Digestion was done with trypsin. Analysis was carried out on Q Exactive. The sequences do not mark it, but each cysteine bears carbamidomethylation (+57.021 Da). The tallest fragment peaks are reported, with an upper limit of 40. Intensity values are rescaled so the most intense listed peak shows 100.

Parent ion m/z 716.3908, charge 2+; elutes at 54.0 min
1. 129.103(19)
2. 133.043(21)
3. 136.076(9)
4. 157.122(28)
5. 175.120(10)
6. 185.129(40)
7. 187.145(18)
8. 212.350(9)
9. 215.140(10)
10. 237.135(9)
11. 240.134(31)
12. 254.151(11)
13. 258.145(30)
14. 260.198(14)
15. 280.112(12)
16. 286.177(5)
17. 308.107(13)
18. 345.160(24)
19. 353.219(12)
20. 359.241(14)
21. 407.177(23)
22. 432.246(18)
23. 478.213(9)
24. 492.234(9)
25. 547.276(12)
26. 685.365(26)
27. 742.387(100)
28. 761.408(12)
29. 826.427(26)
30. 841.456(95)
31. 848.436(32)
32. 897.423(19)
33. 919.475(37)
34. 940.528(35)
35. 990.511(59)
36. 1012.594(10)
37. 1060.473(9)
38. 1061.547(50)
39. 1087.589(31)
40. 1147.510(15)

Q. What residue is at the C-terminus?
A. The residue is lysine (K).

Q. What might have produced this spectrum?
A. GVTLAAASTLDGDLK 0.99

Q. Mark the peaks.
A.
- 129.10: a2
- 240.13: b3-H2O
- 258.15: b3
- 260.20: y2
- 286.18: internal-TLA
- 353.22: b4-H2O
- 432.25: y4
- 547.28: y5
- 761.41: y7
- 848.44: y8
- 919.48: y9
- 990.51: y10
- 1061.55: y11

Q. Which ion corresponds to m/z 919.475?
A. m/z 919.475 is labelled y9, which refers to the last 9 residues (ASTLDGDLK), charge 1+.

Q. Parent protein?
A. Large ribosomal subunit protein uL18 (rplR, Q57CS4), residues 48 to 62.

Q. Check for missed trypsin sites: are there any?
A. There are none.